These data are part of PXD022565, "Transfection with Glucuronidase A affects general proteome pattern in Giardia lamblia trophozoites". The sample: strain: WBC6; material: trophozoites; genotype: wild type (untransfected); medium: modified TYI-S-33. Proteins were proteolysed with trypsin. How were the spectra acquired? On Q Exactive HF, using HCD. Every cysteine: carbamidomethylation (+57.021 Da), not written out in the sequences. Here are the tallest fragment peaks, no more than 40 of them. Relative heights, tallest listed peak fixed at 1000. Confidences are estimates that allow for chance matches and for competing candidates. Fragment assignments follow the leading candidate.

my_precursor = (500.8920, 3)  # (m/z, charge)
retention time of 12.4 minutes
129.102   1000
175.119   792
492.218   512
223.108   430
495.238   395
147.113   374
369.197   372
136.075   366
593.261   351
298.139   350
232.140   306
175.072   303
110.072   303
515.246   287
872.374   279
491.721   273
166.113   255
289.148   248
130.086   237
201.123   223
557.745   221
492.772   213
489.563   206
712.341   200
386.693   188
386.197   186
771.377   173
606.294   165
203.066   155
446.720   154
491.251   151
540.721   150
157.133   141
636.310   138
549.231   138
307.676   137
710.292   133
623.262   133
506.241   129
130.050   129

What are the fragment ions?
175.119 is y1 +R | 232.140 is y2 +G | 369.197 is y3 +H | 712.341 is y6 +NTQ | 872.374 is y7 +C | 557.745 is y9^2 +NQ | 593.261 is y10^2 +A | 203.066 is b2 +DS | 491.721 is y8-H2O^2 | 492.218 is y8-NH3^2 | 549.231 is y9-NH3^2 | 298.139 is b3-H2O | 175.072 is a2 | 201.123 is internal SL | 110.072 is H immonium

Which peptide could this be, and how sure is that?
DSLANQCNTQHGR
How sure: near certain

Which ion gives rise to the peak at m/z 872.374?
The peak at m/z 872.374 comes from y7, that is, the last 7 residues (CNTQHGR), charge 1+.